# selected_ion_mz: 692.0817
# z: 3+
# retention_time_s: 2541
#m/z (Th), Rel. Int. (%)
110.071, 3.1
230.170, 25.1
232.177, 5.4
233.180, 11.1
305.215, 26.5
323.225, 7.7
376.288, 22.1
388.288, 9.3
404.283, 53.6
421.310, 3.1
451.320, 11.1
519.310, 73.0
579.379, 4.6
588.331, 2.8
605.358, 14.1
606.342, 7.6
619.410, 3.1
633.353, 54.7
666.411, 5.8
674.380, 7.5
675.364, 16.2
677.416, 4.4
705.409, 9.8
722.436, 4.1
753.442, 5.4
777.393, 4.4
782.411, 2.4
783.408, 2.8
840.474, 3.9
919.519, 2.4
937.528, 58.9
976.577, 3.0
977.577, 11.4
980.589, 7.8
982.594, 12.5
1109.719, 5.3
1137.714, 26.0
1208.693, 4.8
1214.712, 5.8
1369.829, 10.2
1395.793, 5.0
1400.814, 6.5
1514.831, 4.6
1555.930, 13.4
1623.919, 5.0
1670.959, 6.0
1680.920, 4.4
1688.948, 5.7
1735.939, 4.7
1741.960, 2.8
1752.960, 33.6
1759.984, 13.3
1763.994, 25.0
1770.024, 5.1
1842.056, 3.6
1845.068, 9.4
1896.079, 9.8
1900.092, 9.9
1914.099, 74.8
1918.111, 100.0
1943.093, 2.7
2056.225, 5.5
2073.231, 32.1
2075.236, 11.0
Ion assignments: 451.32 [y1], 579.38 [y2], 666.41 [y3], 753.44 [y4], 840.47 [y5], 937.53 [y6], 1369.83 [y7], 1555.93 [y9], 1670.96 [y10], 404.28 [b1], 519.31 [b2], 606.34 [b3], 705.41 [b4], 1137.71 [b5], 1623.92 [b10], 919.52 [y6-H2O], 588.33 [b3-H2O], 376.29 [a1], 677.42 [a4], 1109.72 [a5], 619.41 [SVK(tmtpro) internal], 305.22 [cleaved tag]
Match: (tmtpro)-VDSVK(tmtpro)PSSSQK(tmtpro)
Match probability: 0.99
Mods: a TMTpro tag on the N-terminus, a TMTpro tag on K5 and a TMTpro tag on K11
Calculated monoisotopic mass: 2073.2252 Da
Precursor error: -0.9 ppm
Bond coverage: 10 of 10
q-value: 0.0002
Species: Rattus norvegicus

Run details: The specimen is from Rattus norvegicus. Recorded for this sample: material: hippocampus; time: young adult (8 weeks old at start); tmt mix: ethanol gavage and water gavage rats; fraction: 11. Proteins were proteolysed with trypsin. Spectrometer: Q Exactive HF.